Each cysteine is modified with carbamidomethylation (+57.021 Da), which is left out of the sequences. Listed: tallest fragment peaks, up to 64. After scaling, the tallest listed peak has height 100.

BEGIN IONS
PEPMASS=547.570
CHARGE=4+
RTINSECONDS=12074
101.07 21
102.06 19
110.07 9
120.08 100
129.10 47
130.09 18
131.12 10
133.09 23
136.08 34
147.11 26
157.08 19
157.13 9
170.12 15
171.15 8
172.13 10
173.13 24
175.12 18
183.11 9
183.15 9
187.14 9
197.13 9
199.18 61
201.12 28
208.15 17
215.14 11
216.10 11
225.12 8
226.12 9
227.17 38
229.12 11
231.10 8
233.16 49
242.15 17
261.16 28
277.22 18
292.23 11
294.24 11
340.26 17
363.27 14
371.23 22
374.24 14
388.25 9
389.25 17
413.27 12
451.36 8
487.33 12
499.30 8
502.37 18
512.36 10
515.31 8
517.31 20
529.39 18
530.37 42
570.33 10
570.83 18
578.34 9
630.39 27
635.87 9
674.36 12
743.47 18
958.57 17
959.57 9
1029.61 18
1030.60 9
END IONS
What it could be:
1) LLLFLSTELQASQILQNKK	0.90
Mods: none | Elemental formula: C100H171N25O29 | Calculated monoisotopic mass: 2186.2675 Da | Share of listed intensity explained: 47% | Backbone bonds with an ion: 12 of 18 | Source protein: Protein FAM98B (FAM98B, Q52LJ0) | Organism: Homo sapiens | Residues the ladder does not order: L5-E8, S12-Q13, N17-K18
Marked peaks: 101.07: imm Q | 102.06: imm E | 120.08: imm F | 129.10: y1-H2O | 130.09: y1-NH3 | 147.11: y1 | 199.18: a2 | 227.17: b2 | 340.26: b3 | 374.24: internal-LLF | 389.25: y3 | 487.33: b4 | 499.30: y4-H2O | 515.31: y9++ | 517.31: y4 | 570.33: y10-H2O++ | 570.83: y10-NH3++ | 630.39: y5 | 635.87: y11++ | 743.47: y6 | 958.57: y8 | 1029.61: y9 | 1030.60: b9

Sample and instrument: Species: Homo sapiens. Digestion of the proteins employed trypsin. Precursor fragmentation: HCD.